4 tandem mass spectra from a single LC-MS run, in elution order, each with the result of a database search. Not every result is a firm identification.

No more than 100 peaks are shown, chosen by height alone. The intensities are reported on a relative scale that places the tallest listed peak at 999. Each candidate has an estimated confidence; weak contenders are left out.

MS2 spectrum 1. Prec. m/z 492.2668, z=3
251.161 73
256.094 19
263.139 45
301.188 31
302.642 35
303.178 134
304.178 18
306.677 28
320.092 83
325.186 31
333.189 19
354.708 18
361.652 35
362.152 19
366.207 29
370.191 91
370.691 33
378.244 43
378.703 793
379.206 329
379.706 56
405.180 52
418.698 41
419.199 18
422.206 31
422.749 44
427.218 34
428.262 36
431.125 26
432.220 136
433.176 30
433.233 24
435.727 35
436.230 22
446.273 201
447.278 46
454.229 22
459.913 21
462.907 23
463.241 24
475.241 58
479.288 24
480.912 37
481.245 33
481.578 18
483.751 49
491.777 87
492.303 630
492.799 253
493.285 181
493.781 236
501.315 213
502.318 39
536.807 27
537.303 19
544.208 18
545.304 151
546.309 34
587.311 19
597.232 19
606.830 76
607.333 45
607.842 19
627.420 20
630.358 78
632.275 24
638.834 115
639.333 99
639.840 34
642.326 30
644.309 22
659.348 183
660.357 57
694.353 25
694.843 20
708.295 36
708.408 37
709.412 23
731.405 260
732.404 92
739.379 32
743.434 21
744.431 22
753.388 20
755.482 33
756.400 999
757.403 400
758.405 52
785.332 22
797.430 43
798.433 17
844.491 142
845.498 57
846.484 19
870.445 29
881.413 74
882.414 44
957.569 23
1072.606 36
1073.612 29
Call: not identified
Part of the spectrum fits: LNPNLEGAR (2+, m/z 492.27): y3 303.178, b3 325.186, y4 432.220, y5 545.304, y6 659.348, y7 756.400, y8 870.445

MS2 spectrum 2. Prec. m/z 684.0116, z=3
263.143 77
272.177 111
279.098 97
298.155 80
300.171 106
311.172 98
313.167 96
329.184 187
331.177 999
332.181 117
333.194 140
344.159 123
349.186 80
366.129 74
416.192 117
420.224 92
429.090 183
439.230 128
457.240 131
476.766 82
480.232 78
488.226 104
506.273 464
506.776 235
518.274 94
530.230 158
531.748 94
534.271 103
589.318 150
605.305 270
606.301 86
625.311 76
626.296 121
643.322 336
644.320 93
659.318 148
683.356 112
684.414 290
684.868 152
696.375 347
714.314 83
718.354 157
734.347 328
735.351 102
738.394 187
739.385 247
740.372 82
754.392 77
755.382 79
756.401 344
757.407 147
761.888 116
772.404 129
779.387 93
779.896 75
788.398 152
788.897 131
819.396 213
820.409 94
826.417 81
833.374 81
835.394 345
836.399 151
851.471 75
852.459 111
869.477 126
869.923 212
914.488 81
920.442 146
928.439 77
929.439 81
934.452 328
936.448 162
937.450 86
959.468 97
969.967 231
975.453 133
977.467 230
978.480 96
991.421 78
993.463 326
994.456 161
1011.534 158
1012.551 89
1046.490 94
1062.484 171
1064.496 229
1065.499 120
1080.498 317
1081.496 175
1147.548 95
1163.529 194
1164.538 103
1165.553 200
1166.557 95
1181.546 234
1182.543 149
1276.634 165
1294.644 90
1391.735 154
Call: no confident match

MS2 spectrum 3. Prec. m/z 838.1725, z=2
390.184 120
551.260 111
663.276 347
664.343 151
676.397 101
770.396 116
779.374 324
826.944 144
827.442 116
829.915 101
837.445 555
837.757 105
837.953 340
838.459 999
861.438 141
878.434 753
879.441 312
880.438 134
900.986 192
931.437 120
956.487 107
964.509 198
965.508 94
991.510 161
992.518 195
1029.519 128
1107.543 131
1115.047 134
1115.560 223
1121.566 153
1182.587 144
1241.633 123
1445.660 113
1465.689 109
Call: unidentified

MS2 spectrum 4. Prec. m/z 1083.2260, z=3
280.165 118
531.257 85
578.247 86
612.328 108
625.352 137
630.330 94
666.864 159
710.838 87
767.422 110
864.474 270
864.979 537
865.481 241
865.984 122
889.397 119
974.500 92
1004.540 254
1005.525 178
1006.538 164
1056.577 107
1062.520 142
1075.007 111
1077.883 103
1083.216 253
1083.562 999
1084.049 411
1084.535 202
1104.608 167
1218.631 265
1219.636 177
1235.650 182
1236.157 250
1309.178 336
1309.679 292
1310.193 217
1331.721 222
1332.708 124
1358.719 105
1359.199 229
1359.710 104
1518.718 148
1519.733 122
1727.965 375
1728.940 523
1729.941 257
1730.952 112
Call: unidentified

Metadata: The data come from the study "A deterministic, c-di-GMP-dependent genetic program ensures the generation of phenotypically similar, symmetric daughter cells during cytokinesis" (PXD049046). The biological material was derived from Myxococcus xanthus. Experimental condition: material: cells; treatment: biotin 100 µM and cephalexin 35 µg/ml; time: 4 h; medium: 1% CTT liquid medium; extract: streptavidin enrichment of biotinylated proteins, on-bead tryptic digest. Digested with trypsin. Instrument: Orbitrap Exploris 480 (fragmentation by HCD).